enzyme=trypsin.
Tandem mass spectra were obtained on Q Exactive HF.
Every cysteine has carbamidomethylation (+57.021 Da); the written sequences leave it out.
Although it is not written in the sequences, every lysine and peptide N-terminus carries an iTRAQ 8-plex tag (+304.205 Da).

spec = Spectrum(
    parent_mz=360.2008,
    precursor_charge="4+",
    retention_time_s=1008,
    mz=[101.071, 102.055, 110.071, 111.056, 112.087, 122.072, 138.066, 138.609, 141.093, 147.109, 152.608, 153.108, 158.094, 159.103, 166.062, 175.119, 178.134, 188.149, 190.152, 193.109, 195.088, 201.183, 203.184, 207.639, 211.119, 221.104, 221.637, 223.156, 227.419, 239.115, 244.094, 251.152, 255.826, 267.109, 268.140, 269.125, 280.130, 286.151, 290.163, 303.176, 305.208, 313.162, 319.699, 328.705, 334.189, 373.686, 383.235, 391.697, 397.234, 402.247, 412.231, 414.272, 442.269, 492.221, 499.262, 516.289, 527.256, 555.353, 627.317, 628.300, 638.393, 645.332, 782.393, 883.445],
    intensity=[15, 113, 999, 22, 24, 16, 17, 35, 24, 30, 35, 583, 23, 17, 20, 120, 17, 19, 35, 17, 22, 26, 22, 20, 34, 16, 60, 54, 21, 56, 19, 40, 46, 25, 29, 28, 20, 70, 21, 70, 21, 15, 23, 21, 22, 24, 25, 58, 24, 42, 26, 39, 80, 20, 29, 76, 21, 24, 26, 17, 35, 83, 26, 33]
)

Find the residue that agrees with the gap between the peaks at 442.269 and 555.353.
For a gap of 113.084, the match is leucine or isoleucine (L/I), with residue mass 113.084.

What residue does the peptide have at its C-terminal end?
Arginine (R).

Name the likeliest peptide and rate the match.
HLTHENVQR [0.99]

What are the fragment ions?
101.07 (immonium Q), 102.06 (immonium E), 110.07 (immonium H), 112.09 (immonium R-NH3), 158.09 (y1-NH3), 175.12 (y1), 211.12 (int. TH-CO), 221.10 (int. TH-H2O), 221.64 (b1^2), 239.12 (int. TH), 244.09 (int. EN), 267.11 (int. HE), 286.15 (y2-NH3), 303.18 (y2), 319.70 (b3-H2O^2), 328.71 (b3^2), 391.70 (y6^2), 397.23 (b4^2), 402.25 (y3), 414.27 (a1), 442.27 (b1), 499.26 (y4-NH3), 516.29 (y4), 555.35 (b2), 627.32 (y5-H2O), 628.30 (y5-NH3), 638.39 (b3-H2O), 645.33 (y5), 782.39 (y6), 883.45 (y7)

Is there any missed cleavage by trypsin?
Missed cleavages: none.

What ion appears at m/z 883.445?
The signal at m/z 883.445 corresponds to y7, namely the last 7 residues (THENVQR), charge 1+.

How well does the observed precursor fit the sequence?
The deviation from the calculated m/z of 360.2021 is -3.5 ppm.